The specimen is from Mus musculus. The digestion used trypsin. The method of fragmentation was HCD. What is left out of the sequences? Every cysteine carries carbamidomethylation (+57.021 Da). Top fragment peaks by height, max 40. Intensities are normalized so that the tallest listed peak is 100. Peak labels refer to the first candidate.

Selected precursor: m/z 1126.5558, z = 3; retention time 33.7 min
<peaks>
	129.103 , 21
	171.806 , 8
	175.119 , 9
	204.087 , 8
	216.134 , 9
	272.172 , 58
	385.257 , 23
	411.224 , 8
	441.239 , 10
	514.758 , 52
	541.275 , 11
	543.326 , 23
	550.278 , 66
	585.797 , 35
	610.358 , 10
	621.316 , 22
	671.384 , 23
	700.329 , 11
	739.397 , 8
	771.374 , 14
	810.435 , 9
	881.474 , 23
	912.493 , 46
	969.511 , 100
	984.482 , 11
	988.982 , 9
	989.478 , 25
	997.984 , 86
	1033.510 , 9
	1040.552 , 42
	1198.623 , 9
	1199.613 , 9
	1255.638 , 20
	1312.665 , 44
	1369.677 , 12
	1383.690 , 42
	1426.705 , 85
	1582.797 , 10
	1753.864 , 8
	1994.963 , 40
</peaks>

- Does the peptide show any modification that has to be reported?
  Yes, this peptide carries acetylation on the N-terminus and oxidation on M10.

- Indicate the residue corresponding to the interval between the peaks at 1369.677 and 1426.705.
  A residue mass of 57.021, that of glycine (G), matches the observed gap of 57.028.

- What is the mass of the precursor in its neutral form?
  Take the m/z, subtract 1.00728, multiply what remains by 3, and you get 3376.646 Da.

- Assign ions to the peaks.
  y1 +R at 175.119; y2 +P at 272.172; y3 +L at 385.257; y5 +GT at 543.326; y7 +GA at 671.384; y10 +PGS at 912.493; y11 +G at 969.511; y12 +A at 1040.552; y14 +GT at 1198.623; y15 +G at 1255.638; y17 +GG at 1369.677; y18 +G at 1426.705; y20 +GV at 1582.797; y22 +GN at 1753.864; y25 +PGS at 1994.963; y25(2+) at 997.984; b6 at 610.358; b7 +E at 739.397; b8 +A at 810.435; b9 +A at 881.474; b9(2+) at 441.239; b10(2+) +M(+15.99) at 514.758; b11(2+) +A at 550.278; b12(2+) +A at 585.797; b13(2+) +A at 621.316; b14 +A at 1312.665; b15 +A at 1383.690; b24(2+) at 1033.510; y25-H2O(2+) at 988.982; y25-NH3(2+) at 989.478; b11-H2O(2+) at 541.275; int SK at 216.134; int PIEA at 411.224

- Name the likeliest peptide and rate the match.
  1. (+42.01)-AASKPIEAAM(+15.99)AAAAAPGSGNGVGGGGGTAGPGSGAGTLPR (almost certain)

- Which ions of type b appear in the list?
  b6, b7, b8, b9, b10, b11, b12, b13, b14, b15 and b24.